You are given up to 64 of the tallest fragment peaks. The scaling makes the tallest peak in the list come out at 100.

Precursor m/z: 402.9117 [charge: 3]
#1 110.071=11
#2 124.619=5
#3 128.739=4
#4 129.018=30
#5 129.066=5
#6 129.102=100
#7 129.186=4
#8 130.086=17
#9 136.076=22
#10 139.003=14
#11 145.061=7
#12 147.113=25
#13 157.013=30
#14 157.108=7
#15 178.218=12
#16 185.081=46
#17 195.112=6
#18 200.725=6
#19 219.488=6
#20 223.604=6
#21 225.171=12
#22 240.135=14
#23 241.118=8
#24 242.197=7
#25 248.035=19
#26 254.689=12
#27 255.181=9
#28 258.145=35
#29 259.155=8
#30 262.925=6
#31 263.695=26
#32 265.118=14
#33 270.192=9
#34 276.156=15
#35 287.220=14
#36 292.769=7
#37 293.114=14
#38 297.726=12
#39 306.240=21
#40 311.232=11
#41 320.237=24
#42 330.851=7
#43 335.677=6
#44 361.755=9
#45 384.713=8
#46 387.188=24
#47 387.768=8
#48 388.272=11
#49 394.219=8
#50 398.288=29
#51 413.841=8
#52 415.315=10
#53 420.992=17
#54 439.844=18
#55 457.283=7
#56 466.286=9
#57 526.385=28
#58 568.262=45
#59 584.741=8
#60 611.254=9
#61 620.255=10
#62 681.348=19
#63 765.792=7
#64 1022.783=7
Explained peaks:
147.113: y1 +K
276.156: y2 +E
568.262: y4 +YE
681.348: y5 +I
270.192: b2 +RI
398.288: b3 +K
526.385: b4 +K
263.695: b4++
320.237: b5++ +I
466.286: b7++ +YE
129.102: y1-H2O
130.086: y1-NH3
258.145: y2-H2O
387.188: y3-H2O
254.689: b4-H2O++
255.181: b4-NH3++
311.232: b5-H2O++
457.283: b7-H2O++
242.197: a2
136.076: imm. Y
Putative peptide: RIKKIYEEK 99%
Mods: none
Elemental formula: C55H95N15O15
Mass error: +0.1 ppm
Backbone bonds with an ion: 6 of 8
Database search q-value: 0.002
Protein match: Vigilin (HDLBP, Q00341)
Location: 283-291
Protein's organism: Homo sapiens
Residues the ladder does not order: R1-I2, Y6-E7

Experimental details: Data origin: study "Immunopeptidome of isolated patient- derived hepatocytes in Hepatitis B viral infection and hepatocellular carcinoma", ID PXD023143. Source species: Homo sapiens. Sample details: extract: HLA-I bound peptides (immunoprecipitation). Sample preparation did not include digestion with a protease. The peptide ions were fragmented by HCD; the mass spectrometer was Orbitrap Fusion Lumos.